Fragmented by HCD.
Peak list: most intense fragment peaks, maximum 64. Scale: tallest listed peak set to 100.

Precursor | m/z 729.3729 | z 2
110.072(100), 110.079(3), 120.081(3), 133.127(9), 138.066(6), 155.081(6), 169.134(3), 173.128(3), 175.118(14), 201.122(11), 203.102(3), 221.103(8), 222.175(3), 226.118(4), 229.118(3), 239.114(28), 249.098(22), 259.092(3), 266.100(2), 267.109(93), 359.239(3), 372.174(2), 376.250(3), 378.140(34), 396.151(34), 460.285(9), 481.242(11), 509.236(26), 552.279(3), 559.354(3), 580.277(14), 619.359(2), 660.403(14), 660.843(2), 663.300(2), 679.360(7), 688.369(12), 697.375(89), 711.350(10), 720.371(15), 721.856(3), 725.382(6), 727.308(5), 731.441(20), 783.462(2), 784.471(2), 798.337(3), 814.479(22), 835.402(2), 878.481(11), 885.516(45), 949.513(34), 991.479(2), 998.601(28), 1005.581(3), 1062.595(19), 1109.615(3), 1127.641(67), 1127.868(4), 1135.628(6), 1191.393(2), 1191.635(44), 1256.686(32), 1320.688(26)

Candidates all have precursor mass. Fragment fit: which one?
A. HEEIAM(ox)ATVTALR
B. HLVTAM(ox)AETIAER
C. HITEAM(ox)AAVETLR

Choice A (HEEIAM(ox)ATVTALR). Matching the b and y ions to the spectrum gives 18 for A, 3 for B and 5 for C.

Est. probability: 0.99
Peaks accounted for: 110.07 H immonium, 267.11 b2, 697.38 parent-CH4SO 2+, 1127.64 y11-CH4SO, 885.52 y9-CH4SO, 1191.64 y11, 396.15 b3, 949.51 y9, 378.14 b3-H2O, 1256.69 y12-CH4SO, 998.60 y10-CH4SO, 239.11 a2, 509.24 b4, 1320.69 y12, 814.48 y8-CH4SO, 249.10 b2-H2O, 731.44 y7, 1062.60 y10, 720.37 parent-H2O 2+, 660.40 y6, 580.28 b5, 175.12 y1, 481.24 a4, 878.48 y8, 201.12 int TV, 460.29 y4, 727.31 b6, 559.35 y5, 259.09 int EE, 798.34 b7, 359.24 y3, 552.28 a5, 173.13 int TV-CO, 372.17 int EEI, 660.84 y12 2+